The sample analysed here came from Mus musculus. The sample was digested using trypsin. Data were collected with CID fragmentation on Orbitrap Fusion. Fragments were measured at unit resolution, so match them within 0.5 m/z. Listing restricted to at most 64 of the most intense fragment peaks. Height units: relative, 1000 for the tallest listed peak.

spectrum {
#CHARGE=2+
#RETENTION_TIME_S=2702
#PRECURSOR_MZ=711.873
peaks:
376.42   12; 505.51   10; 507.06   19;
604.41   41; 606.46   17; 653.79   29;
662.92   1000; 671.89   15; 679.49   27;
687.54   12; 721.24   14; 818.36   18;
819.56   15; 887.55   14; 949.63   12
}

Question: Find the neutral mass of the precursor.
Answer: From (m/z − 1.00728) × 2 we get 1421.731 Da.

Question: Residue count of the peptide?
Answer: Peptide length = 8 residues.

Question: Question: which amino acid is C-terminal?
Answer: Lysine (K).

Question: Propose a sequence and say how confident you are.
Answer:
  [TMT6plex]-AHS[Phospho]VDVEK[TMT6plex] (0.99)

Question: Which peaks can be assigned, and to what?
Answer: {"376.42": "y(1)+", "604.41": "y(3)+", "606.46": "b(4)-H3PO4+", "662.92": "precursor-H3PO4++", "887.55": "y(6)-H3PO4+", "949.63": "b(7)-H3PO4+"}